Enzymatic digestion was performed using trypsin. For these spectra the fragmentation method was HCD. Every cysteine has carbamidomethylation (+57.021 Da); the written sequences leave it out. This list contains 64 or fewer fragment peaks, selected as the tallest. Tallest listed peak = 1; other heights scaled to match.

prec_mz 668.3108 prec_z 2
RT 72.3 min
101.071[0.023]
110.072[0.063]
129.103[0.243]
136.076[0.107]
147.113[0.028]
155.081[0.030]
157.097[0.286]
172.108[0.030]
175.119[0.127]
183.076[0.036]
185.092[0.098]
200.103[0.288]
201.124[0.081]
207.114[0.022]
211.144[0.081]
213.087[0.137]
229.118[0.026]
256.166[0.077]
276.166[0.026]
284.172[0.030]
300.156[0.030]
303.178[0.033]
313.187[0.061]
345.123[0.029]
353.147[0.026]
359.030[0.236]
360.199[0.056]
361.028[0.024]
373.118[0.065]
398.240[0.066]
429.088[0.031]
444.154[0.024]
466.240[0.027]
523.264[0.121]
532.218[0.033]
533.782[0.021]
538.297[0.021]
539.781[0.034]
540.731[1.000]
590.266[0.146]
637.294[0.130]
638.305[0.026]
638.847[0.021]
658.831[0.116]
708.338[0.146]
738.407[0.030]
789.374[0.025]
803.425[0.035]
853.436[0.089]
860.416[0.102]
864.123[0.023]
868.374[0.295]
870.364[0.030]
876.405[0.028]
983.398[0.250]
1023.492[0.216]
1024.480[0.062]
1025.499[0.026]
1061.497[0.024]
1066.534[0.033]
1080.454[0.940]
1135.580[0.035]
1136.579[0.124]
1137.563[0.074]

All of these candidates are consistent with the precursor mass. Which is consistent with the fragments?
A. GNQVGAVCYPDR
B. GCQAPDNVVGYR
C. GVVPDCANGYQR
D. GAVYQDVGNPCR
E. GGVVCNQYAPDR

Answer: C

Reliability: 99%
Peaks accounted for: 540.731: y9^2, 1080.454: y9, 868.374: y7, 157.097: b2, 983.398: y8, 129.103: a2, 708.338: y6, 590.266: y10^2, 213.087: int(PD), 175.119: y1, 523.264: y4, 136.076: Imm-Y, 185.092: int(PD-28), 256.166: b3, 373.118: int(PDC), 532.218: y9-17^2, 303.178: y2, 466.240: y3, 444.154: int(PDCA), 101.071: Imm-Q